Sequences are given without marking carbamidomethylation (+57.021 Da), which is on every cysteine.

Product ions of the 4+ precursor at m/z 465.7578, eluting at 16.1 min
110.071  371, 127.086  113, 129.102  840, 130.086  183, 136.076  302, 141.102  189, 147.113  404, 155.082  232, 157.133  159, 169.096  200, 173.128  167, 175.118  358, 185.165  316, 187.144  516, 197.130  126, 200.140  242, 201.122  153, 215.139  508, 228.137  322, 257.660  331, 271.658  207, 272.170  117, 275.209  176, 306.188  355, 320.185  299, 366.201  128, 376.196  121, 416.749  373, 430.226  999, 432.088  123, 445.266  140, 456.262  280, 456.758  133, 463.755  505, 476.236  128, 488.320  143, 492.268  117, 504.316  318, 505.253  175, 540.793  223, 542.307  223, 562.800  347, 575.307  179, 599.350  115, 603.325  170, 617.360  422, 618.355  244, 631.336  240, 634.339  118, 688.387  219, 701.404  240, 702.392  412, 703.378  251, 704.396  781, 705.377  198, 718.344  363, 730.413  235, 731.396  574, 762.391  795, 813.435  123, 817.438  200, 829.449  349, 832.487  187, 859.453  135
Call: PLHPPPPPPAQPPQHPR, 99%
Modified residues: none
Formula: C87H130N26O20
Calculated mass: 1858.9955 Da
Matched intensity: 23%
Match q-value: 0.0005
Source protein: Apoptotic chromatin condensation inducer 1 (ACIN1, A0ABI0NNR2)
Residues whose order the peaks leave open: P1-P5, P8-A10, P13-H15
Peak labels: imm. H = 110.07 | y1 = 175.12 | b5++ = 271.66 | y2 = 272.17 | b6++ = 320.19 | y6++ = 366.20 | y7++ = 430.23 | b9-H2O++ = 456.76 | b10-H2O++ = 492.27 | b5 = 542.31 | y10++ = 562.80 | y5 = 634.34 | y6 = 731.40 | y7 = 859.45

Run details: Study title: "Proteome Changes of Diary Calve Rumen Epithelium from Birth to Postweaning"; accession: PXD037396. Taxon: Bos taurus. Experimental condition: strain: Holstein; material: rumen epithelium. Digest: trypsin. Acquisition: HCD on Q Exactive HF.